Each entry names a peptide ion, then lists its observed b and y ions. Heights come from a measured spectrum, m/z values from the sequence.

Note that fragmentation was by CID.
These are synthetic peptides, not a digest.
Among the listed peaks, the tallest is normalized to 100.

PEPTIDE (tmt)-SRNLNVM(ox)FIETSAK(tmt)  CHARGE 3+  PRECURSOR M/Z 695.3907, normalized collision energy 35
376.276  46 y1, 407.740  8 b5++, 447.313  46 y2, 457.274  15 b6++
530.792  54 b7++, 534.345  62 y3, 604.326  77 b8++, 635.393  92 y4
660.868  62 b9++, 725.390  100 b10++, 764.435  92 y5, 775.914  46 b11++
814.473  8 b5, 819.430  15 b12++, 854.948  15 b13++, 877.519  31 y6
1024.588  15 y7

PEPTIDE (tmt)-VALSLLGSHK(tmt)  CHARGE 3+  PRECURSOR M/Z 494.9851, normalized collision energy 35
188.642  2 y1++, 257.171  62 y2++, 329.239  50 b1, 376.276  100 y1
385.740  24 y5++, 400.276  6 b2, 513.360  60 b3, 542.340  3 y8++
554.340  22 b9++, 577.858  12 y9++, 600.392  67 b4, 657.388  69 y4
713.476  86 b5, 770.472  9 y5, 826.560  25 b6, 883.581  18 b7
970.588  19 y7

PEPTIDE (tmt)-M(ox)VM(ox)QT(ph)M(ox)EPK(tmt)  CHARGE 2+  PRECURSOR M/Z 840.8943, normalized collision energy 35
376.276  6 y1, 377.206  5 b1, 473.328  100 y2, 476.274  6 b2
602.371  6 y3, 603.261  2 y7++, 623.309  5 b3, 749.406  49 y4
751.368  34 b4, 930.421  2 y5, 932.382  2 b5, 1079.417  3 b6
1205.515  5 y7, 1208.460  42 b7, 1304.583  4 y8, 1305.513  1 b8

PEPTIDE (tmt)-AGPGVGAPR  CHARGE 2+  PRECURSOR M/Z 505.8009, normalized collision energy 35
175.119  26 y1, 250.153  3 y5++, 272.172  17 y2, 278.664  1 y6++
301.207  35 b1, 327.190  5 y7++, 343.209  4 y3, 355.701  4 y8++
358.229  31 b2, 400.230  14 y4, 455.282  6 b3, 499.299  67 y5
512.303  7 b4, 556.320  9 y6, 611.371  26 b5, 653.373  27 y7
668.393  30 b6, 710.394  58 y8, 739.430  100 b7, 836.483  13 b8

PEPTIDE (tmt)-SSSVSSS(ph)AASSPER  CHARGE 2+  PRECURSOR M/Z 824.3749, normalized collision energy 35
304.162  3 y2, 317.202  9 b1, 359.180  2 y7++, 401.214  32 y3
404.234  11 b2, 442.679  6 y8++, 486.195  2 y9++, 488.246  44 y4
491.266  23 b3, 529.711  1 y10++, 575.278  35 y5, 579.245  9 y11++
590.335  39 b4, 622.761  2 y12++, 646.315  30 y6, 666.277  4 y13++
677.367  26 b5, 717.353  100 y7, 764.399  38 b6, 884.351  5 y8
931.397  3 b7, 971.383  4 y9, 1002.434  2 b8, 1058.415  15 y10
1073.471  25 b9, 1157.483  8 y11, 1160.503  3 b10, 1244.516  6 y12
1247.535  3 b11, 1331.547  5 y13, 1344.588  2 b12, 1473.631  17 b13

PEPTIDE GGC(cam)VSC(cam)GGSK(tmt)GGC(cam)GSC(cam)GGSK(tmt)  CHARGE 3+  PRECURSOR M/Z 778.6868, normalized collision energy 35
275.081  5 b3, 289.179  1 y4++, 369.194  2 y5++, 374.149  4 b4
376.276  8 y1, 441.221  1 y7++, 461.181  5 b5, 463.308  7 y2
520.329  12 y3, 521.236  5 y8++, 549.747  7 y9++, 577.351  30 y4
578.258  14 y10++, 590.276  4 b10++, 618.787  6 b11++, 621.212  7 b6
647.297  7 b12++, 678.233  11 b7, 727.313  18 b13++, 737.381  37 y5
755.824  18 b14++, 756.887  100 y11++, 799.340  9 b15++, 800.403  21 y12++
822.287  4 b9, 824.413  11 y6, 828.914  17 y13++, 857.424  67 y14++
879.355  15 b16++, 881.435  20 y7, 907.866  5 b17++, 936.376  9 b18++
937.440  33 y15++, 979.892  12 b19++, 980.956  44 y16++, 1030.490  15 y17++
1041.465  5 y8, 1098.487  6 y9, 1110.505  4 y18++, 1139.016  2 y19++
1155.508  16 y10, 1179.545  6 b10, 1236.566  2 b11, 1293.588  3 b12

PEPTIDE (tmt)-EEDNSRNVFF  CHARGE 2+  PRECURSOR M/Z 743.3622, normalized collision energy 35
313.155  6 y2, 359.213  14 b1, 480.733  20 b6++, 488.255  14 b2
537.754  34 b7++, 587.289  37 b8++, 603.282  100 b3, 660.823  54 b9++
682.367  6 y5, 717.325  11 b4, 769.399  6 y6, 804.357  9 b5
883.442  86 y7, 960.458  3 b6, 998.469  14 y8, 1127.512  14 y9
1173.570  3 b8

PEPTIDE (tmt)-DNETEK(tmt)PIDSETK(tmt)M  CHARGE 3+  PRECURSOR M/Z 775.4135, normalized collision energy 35
345.197  5 b1, 459.240  3 b2, 507.316  1 y2, 588.283  28 b3
608.364  8 y3, 636.845  4 b7++, 689.330  4 b4, 693.387  10 b8++
737.406  5 y4, 750.901  86 b9++, 753.934  100 y9++, 794.417  2 b10++
818.373  12 b5, 824.439  46 y5, 858.938  8 b11++, 868.979  9 y11++
909.462  1 b12++, 933.500  3 y12++, 939.465  9 y6, 990.522  9 y13++
1052.550  2 y7, 1149.602  15 y8, 1175.631  2 b6, 1500.795  2 b9

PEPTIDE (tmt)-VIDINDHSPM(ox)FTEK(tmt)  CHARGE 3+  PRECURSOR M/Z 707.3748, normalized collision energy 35
329.239  3 b1, 376.276  10 y1, 377.221  1 y4++, 442.323  1 b2
499.265  43 y6++, 505.318  15 y2, 518.785  33 b7++, 542.781  15 y7++
557.350  28 b3, 562.301  100 b8++, 606.366  16 y3, 611.310  15 y8++
668.824  3 y9++, 670.434  4 b4, 684.345  10 b10++, 725.845  1 y10++
753.434  18 y4, 757.879  6 b11++, 782.387  19 y11++, 784.477  6 b5
808.403  1 b12++, 872.924  4 b13++, 896.443  4 y13++, 899.504  31 b6
900.470  12 y5, 997.523  51 y6, 1036.562  13 b7, 1084.555  7 y7
1123.594  21 b8